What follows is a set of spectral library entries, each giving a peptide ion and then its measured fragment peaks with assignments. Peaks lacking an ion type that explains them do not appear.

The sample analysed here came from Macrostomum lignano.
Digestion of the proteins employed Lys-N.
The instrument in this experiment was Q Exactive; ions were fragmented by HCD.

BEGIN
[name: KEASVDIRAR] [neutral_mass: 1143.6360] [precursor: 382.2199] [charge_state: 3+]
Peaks
258.175, 100 [y4 2+]
508.779, 24 [y9 2+]
444.257, 23 [y8 2+]
499.773, 9 [y9-H2O 2+]
175.119, 8 [y1]
613.341, 7 [y5-NH3]
385.231, 6 [y3-NH3]
408.738, 6 [y7 2+]
246.156, 5 [y2]
249.661, 5 [y4-NH3 2+]
173.092, 4 [internal-EA-CO]
240.135, 4 [b2-H2O]
498.316, 4 [y4-NH3]
112.087, 4 [immonium R-NH3]
159.113, 3 [internal-SV-CO]
241.119, 3 [b2-NH3]
102.056, 3 [immonium E]
515.343, 2 [y4]
201.088, 2 [internal-EA]
630.310, 2 [b6]
799.444, 2 [y7-NH3]
183.077, 2 [internal-EA-H2O]
159.077, 2 [internal-AS]
270.109, 2 [internal-EAS-H2O]
315.688, 2 [y5 2+]
302.135, 2 [internal-SVD]
712.412, 2 [y6-NH3]
373.172, 2 [internal-ASVD]
365.223, 2 [y6 2+]
187.108, 1 [internal-SV]
630.370, 1 [y5]
270.193, 1 [internal-IR]
131.082, 1 [internal-AS-CO]
201.633, 1 [y3 2+]
435.253, 1 [y8-H2O 2+]
376.544, 1 [precursor-NH3 3+]
288.119, 1 [internal-EAS]
613.284, 1 [b6-NH3]
312.155, 1 [b3-NH3]
816.472, 1 [y7]
END
How sure: 0.99

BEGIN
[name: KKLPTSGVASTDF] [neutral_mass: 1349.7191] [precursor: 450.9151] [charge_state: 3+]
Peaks
120.081, 100 [immonium F]
166.087, 55 [y1]
129.103, 26 [b2 2+]
171.077, 8 [internal-TS-H2O]
281.113, 7 [y2]
370.282, 6 [b3]
159.077, 5 [internal-AS]
171.113, 4 [internal-VA]
199.108, 4 [internal-PT]
442.231, 4 [internal-PTSGV]
406.256, 4 [b8 2+]
811.506, 4 [b8]
217.082, 3 [internal-TD]
352.271, 3 [b3-H2O]
257.198, 3 [b2]
513.268, 3 [internal-PTSGVA]
244.130, 3 [internal-SGV]
882.543, 3 [b9]
712.438, 3 [b7]
189.087, 3 [internal-TS]
263.103, 3 [y2-H2O]
343.162, 2 [internal-PTSG]
199.072, 2 [internal-TD-H2O]
131.082, 2 [internal-AS-CO]
157.097, 2 [internal-GV]
315.166, 2 [internal-SGVA]
181.098, 2 [internal-PT-H2O]
END
How sure: 0.99

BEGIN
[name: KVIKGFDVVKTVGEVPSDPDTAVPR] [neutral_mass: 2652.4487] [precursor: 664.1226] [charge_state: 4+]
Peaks
755.406, 100 [y7]
129.103, 90 [internal-VG-CO]
543.326, 69 [y5]
300.119, 55 [internal-PSD]
378.206, 51 [y7 2+]
658.354, 41 [y6]
282.109, 35 [internal-PSD-H2O]
272.172, 33 [y2]
442.278, 31 [y4]
185.092, 29 [internal-PS]
213.087, 28 [internal-DP]
527.763, 27 [y10 2+]
120.081, 24 [immonium F]
800.478, 23 [b15 2+]
369.201, 21 [y7-H2O 2+]
750.945, 21 [b14 2+]
986.605, 20 [b9]
173.129, 20 [internal-TV-CO]
371.241, 17 [y3]
957.464, 16 [y9]
255.145, 15 [y2-NH3]
201.124, 15 [internal-TV]
157.097, 14 [internal-VG]
341.255, 14 [b3]
1054.518, 14 [y10]
870.439, 12 [y8]
286.140, 11 [internal-VGE]
242.187, 10 [internal-IK]
887.536, 10 [b8]
175.119, 10 [y1]
737.390, 9 [y7-H2O]
469.350, 9 [b4]
167.082, 8 [internal-PS-H2O]
187.072, 8 [internal-GE]
314.135, 7 [internal-PDT]
640.342, 7 [y6-H2O]
741.939, 7 [b14-H2O 2+]
102.056, 7 [immonium E]
950.034, 7 [b18 2+]
228.171, 7 [b2]
387.188, 6 [internal-TVGE]
791.974, 6 [b15-H2O 2+ iso1]
788.468, 6 [b7]
217.082, 6 [internal-DT]
385.173, 5 [internal-PDTA]
791.474, 5 [b15-H2O 2+]
END
How sure: 0.99

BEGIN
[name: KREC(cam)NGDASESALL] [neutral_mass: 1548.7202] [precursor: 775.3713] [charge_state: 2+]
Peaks
653.279, 100 [b12 2+]
644.274, 72 [b12-H2O 2+]
245.186, 66 [y2]
617.761, 61 [b11 2+]
608.754, 60 [b11-H2O 2+]
860.368, 50 [b7]
1305.552, 40 [b12]
709.821, 39 [b13 2+]
574.243, 32 [b10 2+]
270.109, 30 [internal-ASE-H2O]
931.404, 26 [b8]
133.043, 26 [immonium C(cam)]
102.056, 25 [immonium E]
1277.554, 24 [a12]
565.239, 22 [b10-H2O 2+]
509.723, 21 [b9 2+]
1147.480, 20 [b10]
500.717, 18 [b9-H2O 2+]
286.104, 18 [internal-SES-H2O]
288.119, 17 [internal-ASE]
430.688, 15 [b7 2+]
466.207, 15 [b8 2+]
272.161, 15 [internal-SAL]
304.114, 14 [internal-SES]
1018.436, 14 [b9]
700.815, 13 [b13-H2O 2+]
END
How sure: 0.99

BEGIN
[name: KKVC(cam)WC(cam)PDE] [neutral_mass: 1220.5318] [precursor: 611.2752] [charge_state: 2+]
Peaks
360.141, 100 [y3]
862.408, 29 [b6]
159.092, 27 [immonium W]
263.088, 26 [y2]
102.056, 21 [immonium E]
148.061, 20 [y1]
507.149, 19 [internal-C(cam)WC(cam)]
520.172, 19 [y4]
133.043, 18 [immonium C(cam)]
356.266, 15 [b3]
257.198, 14 [b2]
130.050, 14 [y1-H2O]
373.118, 14 [internal-C(cam)PD]
342.130, 13 [y3-H2O]
702.379, 11 [b5]
516.298, 11 [b4]
101.108, 9 [a1]
537.748, 8 [b8 2+]
338.256, 8 [b3-H2O]
245.077, 7 [y2-H2O]
845.384, 7 [b6-NH3]
431.708, 6 [b6 2+]
446.186, 6 [internal-VC(cam)W]
END
How sure: 0.99